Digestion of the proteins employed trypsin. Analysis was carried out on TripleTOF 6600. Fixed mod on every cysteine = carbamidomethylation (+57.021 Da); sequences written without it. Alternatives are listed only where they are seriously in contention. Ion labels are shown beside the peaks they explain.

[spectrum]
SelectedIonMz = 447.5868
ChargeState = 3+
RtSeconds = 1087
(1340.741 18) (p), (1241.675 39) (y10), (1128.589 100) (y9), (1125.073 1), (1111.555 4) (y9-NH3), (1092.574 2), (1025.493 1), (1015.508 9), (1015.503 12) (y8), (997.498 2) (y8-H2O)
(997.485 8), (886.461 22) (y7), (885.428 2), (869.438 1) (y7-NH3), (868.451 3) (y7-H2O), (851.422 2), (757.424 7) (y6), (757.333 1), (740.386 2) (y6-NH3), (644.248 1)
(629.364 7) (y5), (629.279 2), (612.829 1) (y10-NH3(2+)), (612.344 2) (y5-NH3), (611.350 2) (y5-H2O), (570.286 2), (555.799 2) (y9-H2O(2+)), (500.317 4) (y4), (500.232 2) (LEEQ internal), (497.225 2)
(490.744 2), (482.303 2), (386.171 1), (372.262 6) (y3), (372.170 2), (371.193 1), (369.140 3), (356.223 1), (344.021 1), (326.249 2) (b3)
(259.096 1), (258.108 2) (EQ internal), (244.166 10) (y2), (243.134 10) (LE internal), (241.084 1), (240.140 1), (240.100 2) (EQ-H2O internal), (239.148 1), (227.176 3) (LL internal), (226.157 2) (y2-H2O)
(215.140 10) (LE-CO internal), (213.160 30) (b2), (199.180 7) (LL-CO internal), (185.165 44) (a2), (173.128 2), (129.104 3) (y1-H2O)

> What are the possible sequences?
VLLEEQEQKPK
Est. probability: 99%
Close rivals: nothing close

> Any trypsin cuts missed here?
No.